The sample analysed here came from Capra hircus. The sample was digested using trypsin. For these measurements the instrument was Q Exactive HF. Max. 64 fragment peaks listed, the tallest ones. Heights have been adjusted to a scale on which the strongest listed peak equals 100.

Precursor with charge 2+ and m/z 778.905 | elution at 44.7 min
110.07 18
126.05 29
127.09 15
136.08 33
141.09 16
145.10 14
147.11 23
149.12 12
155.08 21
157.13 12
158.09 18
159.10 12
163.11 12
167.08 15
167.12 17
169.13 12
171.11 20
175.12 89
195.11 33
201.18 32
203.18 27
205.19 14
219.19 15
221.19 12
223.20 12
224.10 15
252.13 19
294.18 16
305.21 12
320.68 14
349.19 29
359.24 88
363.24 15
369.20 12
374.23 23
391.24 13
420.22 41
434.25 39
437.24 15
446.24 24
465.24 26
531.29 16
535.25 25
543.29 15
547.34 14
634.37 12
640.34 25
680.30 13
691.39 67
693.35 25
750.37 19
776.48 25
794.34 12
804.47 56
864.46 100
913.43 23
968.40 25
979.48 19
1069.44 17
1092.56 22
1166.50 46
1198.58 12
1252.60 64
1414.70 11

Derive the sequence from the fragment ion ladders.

Precursor: m/z 778.905; charge: 2+; neutral mass: 1555.795 Da.

The y series is read from the C-terminus and starts from water plus a proton (19.018):
y1 175.12: +156.10 = R
y3 359.24: +184.12 = a gap consistent with A + L/I
y5 531.29: +172.05 = a gap consistent with D + G
y? 864.46: +333.17 = an unresolved gap
y? 979.48: +115.02 = D
y? 1092.56: +113.08 = L/I
Interval from the last y ion to the full peptide (MH+): 464.24 = C(+57.02) with the terminal +304.21

Stepping through the b ions from the N-terminus, beginning from a proton (1.007):
b1 465.24: +464.23 = C(+57.02) with the terminal +304.21
b3 693.35: +228.11 = a gap consistent with D + L/I, or E + V, or M + P
b4 750.37: +57.02 = G
b5 913.43: +163.06 = Y
b? 1198.58: +285.15 = a gap consistent with E + R, or V + W
Going from the last b ion to the whole peptide (MH+ minus water): 340.21 = an unresolved gap

Joining the ladders at b 913.43 and y 531.29: 113.09 = L/I

Sequence with mass gaps: (itraq8)-C(cam)LDGYL<172.05><184.12>R. Read L as L or I.

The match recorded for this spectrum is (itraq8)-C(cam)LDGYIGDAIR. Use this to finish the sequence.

GD accounts for the 172.05 gap (calc. 172.048).
AI accounts for the 184.12 gap (calc. 184.121).
Total: 1555.797 Da calculated, 1555.795 Da from the precursor.

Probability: 0.99
Assigned peaks: 175.12 [y1], 359.24 [y3], 531.29 [y5], 864.46 [y8], 979.48 [y9], 1092.56 [y10], 465.24 [b1], 693.35 [b3], 750.37 [b4], 913.43 [b5], 1198.58 [b8], 158.09 [y1-NH3], 437.24 [a1], 136.08 [imm. Y]